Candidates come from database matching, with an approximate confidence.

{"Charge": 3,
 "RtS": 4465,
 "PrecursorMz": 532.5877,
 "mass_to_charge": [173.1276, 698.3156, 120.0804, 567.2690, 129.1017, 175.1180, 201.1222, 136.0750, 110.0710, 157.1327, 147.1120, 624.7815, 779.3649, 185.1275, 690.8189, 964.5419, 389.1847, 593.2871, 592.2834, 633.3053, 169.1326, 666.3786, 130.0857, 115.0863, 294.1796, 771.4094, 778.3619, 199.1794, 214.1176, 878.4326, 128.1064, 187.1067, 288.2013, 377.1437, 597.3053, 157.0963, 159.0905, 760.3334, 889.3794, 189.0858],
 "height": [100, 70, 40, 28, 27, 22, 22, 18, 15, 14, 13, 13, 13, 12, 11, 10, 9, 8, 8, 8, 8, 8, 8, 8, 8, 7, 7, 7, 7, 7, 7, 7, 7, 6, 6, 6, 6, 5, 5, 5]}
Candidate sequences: {"TVFDNLEGEEMRR": "strong"}
Modifications: none
Mass error: +0.2 ppm
Bond coverage: 5 of 12
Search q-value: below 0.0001
Source protein: Cap-specific mRNA (nucleoside-2'-O-)-methyltransferase 1 (CMTR1, A0A671XG32)
Protein positions: 191-203
Observed mass: 1594.741 Da
Order taken from the database: T1-V2, N5-E7, G8-R12
Interpreted peaks:
y1	175.1180
y6++	389.1847
y9++	567.2690
y10++	624.7815
y11++	698.3156
b2	201.1222
y6-NH3	760.3334
y7-NH3	889.3794
a2	173.1276
int FDN	377.1437
immonium F	120.0804

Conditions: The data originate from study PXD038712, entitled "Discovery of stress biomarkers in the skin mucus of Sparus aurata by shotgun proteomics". Species sampled: Sparus aurata. Sample conditions: material: skin mucus; treatment: hypoxia. Digestion was done with trypsin. Instrument = Q Exactive.